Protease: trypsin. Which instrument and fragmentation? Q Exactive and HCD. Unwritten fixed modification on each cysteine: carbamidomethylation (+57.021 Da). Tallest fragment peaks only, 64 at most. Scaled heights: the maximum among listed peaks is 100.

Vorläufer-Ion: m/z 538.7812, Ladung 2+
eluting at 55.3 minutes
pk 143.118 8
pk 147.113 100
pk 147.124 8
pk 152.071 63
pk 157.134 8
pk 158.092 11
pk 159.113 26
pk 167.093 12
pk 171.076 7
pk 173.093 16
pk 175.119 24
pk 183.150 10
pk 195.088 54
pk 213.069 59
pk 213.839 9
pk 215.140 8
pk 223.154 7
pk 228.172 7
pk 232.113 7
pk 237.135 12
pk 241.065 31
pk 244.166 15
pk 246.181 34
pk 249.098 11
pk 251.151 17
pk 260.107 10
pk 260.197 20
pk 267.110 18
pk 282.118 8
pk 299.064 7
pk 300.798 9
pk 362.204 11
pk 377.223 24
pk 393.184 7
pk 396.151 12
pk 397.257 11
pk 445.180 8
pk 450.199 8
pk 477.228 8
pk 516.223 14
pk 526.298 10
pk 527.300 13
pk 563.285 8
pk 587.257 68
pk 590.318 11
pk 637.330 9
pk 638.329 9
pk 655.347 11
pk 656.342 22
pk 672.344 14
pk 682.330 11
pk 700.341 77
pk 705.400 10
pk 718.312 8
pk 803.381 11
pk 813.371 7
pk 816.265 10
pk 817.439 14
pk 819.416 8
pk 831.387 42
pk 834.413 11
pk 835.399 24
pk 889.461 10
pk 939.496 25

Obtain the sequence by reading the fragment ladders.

The precursor at m/z 538.7812, charge 2+, has a neutral mass of 1075.548 Da.

The y series goes from the C-terminus, and its starting value is water plus a proton (19.018):
y1 147.113: +128.095 = K
y2 246.181: +99.068 = V
y3 377.223: +131.042 = M
y 939.496: +562.273 = a gap, not read here
Spacing between the final y ion and MH+: 137.06 = H

b ladder, read from the N-terminal end, beginning with a proton (1.007):
b2 195.088: +194.081 = a gap, perhaps G + H
b3 282.118: +87.030 = S
b4 445.180: +163.062 = Y
b5 516.223: +71.043 = A
b6 587.257: +71.034 = A
b7 700.341: +113.084 = L/I
b8 831.387: +131.046 = M
The whole peptide (MH+ - H2O) lies 227.16 above the last b ion, matching a gap, perhaps A + R, or K + V

From b 195.088, y 939.496 and the neutral mass: 57.02 = G

This spectrum was matched to HGSYAAIMVK, which has a computed mass of 1075.548 Da. The masses do not tell L from I, so that choice is not read from the ladders.

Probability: 99%
Peaks accounted for: 147.113 y1, 700.341 b7, 587.257 b6, 195.088 b2, 831.387 b8, 246.181 y2, 939.496 y9, 377.223 y3, 516.223 b5, 672.344 a7, 167.093 a2, 682.330 b7-H2O, 445.180 b4, 282.118 b3, 228.172 y2-H2O, 813.371 b8-H2O